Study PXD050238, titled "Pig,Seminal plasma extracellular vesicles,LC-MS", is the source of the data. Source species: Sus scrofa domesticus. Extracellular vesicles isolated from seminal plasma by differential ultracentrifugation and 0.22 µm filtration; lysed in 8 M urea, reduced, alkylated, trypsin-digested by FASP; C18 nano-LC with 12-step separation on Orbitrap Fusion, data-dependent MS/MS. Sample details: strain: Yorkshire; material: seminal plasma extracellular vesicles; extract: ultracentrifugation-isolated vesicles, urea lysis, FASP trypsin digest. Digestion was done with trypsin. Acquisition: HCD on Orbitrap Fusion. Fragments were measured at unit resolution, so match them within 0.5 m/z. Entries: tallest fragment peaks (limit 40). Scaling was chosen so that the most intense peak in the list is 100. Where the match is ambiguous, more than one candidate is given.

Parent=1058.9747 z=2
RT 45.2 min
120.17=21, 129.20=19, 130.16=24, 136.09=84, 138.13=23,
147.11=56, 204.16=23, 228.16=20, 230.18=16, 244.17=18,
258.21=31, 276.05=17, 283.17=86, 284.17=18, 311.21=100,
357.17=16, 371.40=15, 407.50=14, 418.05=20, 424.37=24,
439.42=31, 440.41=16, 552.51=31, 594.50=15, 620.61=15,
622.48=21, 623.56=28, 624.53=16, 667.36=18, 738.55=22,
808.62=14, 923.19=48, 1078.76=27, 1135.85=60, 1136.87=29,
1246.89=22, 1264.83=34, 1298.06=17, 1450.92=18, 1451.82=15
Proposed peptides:
1. YFLNEGEEGPDQDALYEK (99%)
Theoretical neutral mass: 2115.9273 Da
Source protein: adenylate cyclase (ADCY7, A0A0B8RW44)
Observed mass: 2115.935 Da
Explained peaks: y1 147.11; y2 276.05; y3 439.42; y4 552.51; y5 623.56; y6 738.55; y9 1078.76; y10 1135.85; y11 1264.83; y13 1450.92; b2 311.21; b3 424.37; b5 667.36; y1-H2O 129.20; y1-NH3 130.16; y11-H2O 1246.89; a2 283.17; immonium F 120.17; y10 isotope 1136.87; y13 isotope 1451.82